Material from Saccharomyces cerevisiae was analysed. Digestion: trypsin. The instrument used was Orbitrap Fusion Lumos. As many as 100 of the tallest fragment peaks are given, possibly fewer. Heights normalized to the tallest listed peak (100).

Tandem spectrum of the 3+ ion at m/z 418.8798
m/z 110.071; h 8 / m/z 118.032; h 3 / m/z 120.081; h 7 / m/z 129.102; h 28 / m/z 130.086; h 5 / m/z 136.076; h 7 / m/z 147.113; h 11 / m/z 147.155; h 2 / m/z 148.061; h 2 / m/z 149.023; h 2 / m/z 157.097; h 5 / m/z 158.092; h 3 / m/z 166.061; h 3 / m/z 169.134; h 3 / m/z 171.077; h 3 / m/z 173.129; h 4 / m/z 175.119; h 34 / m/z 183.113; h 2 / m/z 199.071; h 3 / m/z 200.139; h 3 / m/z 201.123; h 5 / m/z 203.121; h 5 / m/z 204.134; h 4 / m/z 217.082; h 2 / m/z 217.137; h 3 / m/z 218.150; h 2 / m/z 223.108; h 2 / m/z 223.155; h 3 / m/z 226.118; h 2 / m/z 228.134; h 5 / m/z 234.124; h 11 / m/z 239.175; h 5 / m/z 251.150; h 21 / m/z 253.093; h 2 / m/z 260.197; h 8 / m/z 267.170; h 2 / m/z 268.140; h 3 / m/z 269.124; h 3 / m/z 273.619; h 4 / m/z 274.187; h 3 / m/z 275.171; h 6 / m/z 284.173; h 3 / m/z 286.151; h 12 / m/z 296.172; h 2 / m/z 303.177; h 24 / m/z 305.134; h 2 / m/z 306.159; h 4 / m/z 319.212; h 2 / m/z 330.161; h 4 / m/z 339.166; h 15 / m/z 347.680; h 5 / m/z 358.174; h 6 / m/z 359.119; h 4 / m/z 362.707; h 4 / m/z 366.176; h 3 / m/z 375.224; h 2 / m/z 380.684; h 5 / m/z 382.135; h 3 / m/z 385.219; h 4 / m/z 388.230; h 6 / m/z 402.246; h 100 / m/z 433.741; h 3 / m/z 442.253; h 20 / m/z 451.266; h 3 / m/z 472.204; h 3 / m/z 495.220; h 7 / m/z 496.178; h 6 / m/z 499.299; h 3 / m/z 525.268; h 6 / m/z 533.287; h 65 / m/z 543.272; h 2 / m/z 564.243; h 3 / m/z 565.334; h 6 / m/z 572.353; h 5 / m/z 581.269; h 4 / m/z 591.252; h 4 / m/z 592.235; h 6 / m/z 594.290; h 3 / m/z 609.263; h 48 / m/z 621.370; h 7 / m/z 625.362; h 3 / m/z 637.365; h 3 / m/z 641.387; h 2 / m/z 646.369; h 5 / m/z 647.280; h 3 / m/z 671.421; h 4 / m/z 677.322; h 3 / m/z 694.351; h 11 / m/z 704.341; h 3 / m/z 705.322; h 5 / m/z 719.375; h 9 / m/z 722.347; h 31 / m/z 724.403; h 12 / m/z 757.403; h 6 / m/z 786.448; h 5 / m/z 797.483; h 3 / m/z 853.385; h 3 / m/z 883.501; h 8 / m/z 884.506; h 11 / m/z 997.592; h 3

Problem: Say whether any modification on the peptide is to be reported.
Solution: No, there is none to report.

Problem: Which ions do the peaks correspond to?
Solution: y1 +R = 175.119 | y2 +Q = 303.177 | y3 +V = 402.246 | y4 +M = 533.287 | y5 +L = 646.369 | b2 +LH = 251.150 | b3 +D = 366.176 | b4 +E = 495.220 | b5 +N = 609.263 | b5^2 = 305.134 | b6 +L = 722.347 | b7 +M = 853.385 | y1-NH3 = 158.092 | y2-NH3 = 286.151 | y3-NH3 = 385.219 | b5-H2O = 591.252 | b5-NH3 = 592.235 | b6-H2O = 704.341 | b6-NH3 = 705.322 | a2 = 223.155 | a5 = 581.269 | a6 = 694.351 | internal NL-CO = 200.139 | internal NL = 228.134 | internal HD = 253.093 | internal DEN = 359.119 | internal HDE = 382.135 | internal DENL = 472.204 | internal HDEN = 496.178 | imm H = 110.071

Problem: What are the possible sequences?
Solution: LHDENLMVQR
Chance of being right: 0.99

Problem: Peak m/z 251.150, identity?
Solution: m/z 251.150 = b2; the first 2 residues (LH), charge 1+.

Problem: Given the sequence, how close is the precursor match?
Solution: The m/z should be 418.8802 in theory, so the error is -0.9 ppm.

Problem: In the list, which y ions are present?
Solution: y1, y2, y3, y4 and y5.

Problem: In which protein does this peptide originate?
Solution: Condensin complex subunit 1 (YCS4, Q06156), residues 1023 to 1032.